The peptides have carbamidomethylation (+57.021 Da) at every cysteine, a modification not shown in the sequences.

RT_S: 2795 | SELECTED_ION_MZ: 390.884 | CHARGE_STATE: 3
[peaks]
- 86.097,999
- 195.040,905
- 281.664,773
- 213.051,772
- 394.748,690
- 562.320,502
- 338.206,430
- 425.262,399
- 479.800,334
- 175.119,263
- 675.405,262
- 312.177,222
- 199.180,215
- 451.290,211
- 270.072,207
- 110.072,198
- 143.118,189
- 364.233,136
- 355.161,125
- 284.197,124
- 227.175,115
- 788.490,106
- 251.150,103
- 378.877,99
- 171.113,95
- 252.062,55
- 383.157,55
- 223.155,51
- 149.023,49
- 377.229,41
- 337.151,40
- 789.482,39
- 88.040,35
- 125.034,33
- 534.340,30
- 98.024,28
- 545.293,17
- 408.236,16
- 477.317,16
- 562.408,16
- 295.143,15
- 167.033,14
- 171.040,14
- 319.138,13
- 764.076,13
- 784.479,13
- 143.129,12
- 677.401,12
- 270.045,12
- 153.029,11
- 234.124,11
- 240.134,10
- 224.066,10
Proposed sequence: DN(-17.03)GILLHIHR
Match confidence: 0.75
Marked peaks: imm. L/I (86.097); a1+ (88.040); imm. H (110.072); int. GI-CO (143.118); int. GI (171.113); y1+ (175.119); b2-H2O+ (195.040); int. IL-CO (199.180); b2+ (213.051); int. LH-CO (223.155); int. IL (227.175); int. LH (251.150); b3-H2O+ (252.062); b3+ (270.072); y4++ (281.664); int. GIL (284.197); y2+ (312.177); y5++ (338.206); a4+ (355.161); int. LLH (364.233); b4+ (383.157); y6++ (394.748); y3-NH3+ (408.236); y3+ (425.262); y7++ (451.290); int. ILLH (477.317); y8++ (479.800); y4-NH3+ (545.293); y4+ (562.320); y5+ (675.405); y6+ (788.490)

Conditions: The specimen is from Synechocystis sp. PCC 6803 substr. GT-S. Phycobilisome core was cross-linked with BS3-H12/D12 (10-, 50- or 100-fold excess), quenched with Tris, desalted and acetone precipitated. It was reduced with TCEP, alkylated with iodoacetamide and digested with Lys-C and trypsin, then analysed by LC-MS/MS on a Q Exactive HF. Sample details: treatment: BS3 chemical cross-linking. Enzyme used for proteolysis: trypsin. Data acquired on Q Exactive HF.